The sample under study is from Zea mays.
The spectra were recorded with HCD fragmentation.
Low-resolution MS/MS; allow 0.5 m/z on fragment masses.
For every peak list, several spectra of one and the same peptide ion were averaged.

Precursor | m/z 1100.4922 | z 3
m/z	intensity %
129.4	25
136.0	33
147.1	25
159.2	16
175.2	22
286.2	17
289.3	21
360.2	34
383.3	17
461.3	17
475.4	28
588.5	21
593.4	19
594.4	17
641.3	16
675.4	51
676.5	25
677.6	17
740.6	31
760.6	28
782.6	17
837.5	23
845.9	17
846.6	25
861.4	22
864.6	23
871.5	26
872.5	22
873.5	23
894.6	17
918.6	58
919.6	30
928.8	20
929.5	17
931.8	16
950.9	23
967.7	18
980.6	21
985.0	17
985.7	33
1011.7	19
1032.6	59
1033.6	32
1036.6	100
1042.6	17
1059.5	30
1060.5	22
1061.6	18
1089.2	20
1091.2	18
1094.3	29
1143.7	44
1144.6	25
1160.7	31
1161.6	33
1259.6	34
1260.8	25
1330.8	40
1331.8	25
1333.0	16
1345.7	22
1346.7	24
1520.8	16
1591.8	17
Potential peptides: {"VADVAHFMGMSEEDATNYAVQN(+0.98)GWSLDAAAK": "80%", "VADVAHFMGMSEEDATNYAVQ(+0.98)NGWSLDAAAK": "10%", "VADVAHFMGMSEEDATN(+0.98)YAVQNGWSLDAAAK": "5%"}
Too few site-determining ions to place the modification firmly.
Peak identities (top candidate): 147.1 (y1), 289.3 (y3), 360.2 (y4), 475.4 (y5), 588.5 (y6), 675.4 (y7), 861.4 (y8), 918.6 (y9), 1033.6 (y10), 1161.6 (y11), 1331.8 (y13), 286.2 (b3), 593.4 (b6), 740.6 (b7), 871.5 (b8), 1059.5 (b10), 760.6 (b14(2+)), 985.0 (b18(2+)), 1143.7 (y11-H2O), 837.5 (b16-H2O(2+)), 894.6 (b17-H2O(2+)), 1011.7 (b19-H2O(2+)), 846.6 (b16(2+) or y16-H2O(2+)), 1591.8 (y15-NH3 or y30-H2O(2+)), 136.0 (imm Y), 159.2 (imm W), 676.5 (y7+i), 919.6 (y9+i), 1060.5 (b10+i), 1333.0 (y13+i)